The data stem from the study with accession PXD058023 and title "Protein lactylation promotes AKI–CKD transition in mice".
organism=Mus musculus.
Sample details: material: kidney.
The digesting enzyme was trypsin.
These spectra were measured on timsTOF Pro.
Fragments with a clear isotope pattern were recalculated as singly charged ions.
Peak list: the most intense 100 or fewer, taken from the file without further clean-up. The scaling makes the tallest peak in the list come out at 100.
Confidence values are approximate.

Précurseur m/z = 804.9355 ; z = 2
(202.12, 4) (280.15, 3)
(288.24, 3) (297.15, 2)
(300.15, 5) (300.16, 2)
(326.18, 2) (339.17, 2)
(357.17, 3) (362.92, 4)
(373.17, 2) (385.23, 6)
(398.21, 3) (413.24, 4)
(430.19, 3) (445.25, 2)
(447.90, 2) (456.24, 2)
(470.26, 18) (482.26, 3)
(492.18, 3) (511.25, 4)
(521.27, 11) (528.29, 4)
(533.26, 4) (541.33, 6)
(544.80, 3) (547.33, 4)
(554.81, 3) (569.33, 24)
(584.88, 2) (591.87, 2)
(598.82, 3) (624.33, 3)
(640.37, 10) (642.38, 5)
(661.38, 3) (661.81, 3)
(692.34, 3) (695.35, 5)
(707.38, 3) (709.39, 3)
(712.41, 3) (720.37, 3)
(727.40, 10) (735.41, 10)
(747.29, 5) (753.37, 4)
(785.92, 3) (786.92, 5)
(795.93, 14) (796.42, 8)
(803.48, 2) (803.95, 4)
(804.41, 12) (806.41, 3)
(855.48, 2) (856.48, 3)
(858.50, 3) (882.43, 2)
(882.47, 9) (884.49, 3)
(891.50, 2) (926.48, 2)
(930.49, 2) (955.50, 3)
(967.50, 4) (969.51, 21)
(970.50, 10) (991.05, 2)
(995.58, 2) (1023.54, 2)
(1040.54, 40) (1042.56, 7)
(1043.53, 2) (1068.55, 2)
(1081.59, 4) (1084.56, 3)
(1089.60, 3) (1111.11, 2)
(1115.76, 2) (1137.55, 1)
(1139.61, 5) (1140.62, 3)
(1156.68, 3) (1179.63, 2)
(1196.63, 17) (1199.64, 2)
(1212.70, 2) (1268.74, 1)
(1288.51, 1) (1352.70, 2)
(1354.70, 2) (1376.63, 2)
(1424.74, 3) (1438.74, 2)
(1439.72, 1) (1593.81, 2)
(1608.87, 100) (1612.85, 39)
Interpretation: IADLGVASFK(+86.04)TWSK
Match confidence: probable
Mods: hydroxyisobutyrylation on K10
Chemical formula: C75H117N17O22
Calculated monoisotopic mass: 1607.8559 Da
Share of listed intensity explained: 54%
Bonds covered: 9 of 13
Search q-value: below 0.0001
Measured neutral mass: 1607.856 Da
Order taken from the database: I1-A2, T11-K14
Peak identities:
300.15,b(3)
413.24,b(4)
470.26,b(5)
521.27,y(4)
544.80,b(10)++
569.33,b(6)
598.82,y(10)++
640.37,b(7)
709.39,b(8)-H2O
727.40,b(8)
735.41,y(5)
795.93,parent-H2O++
796.42,parent-NH3++
882.47,y(6)
969.51,y(7)
1040.54,y(8)
1139.61,y(9)
1140.62,y(9) isotope
1179.63,y(10)-NH3
1196.63,y(10)
1424.74,y(12)
1608.87,parent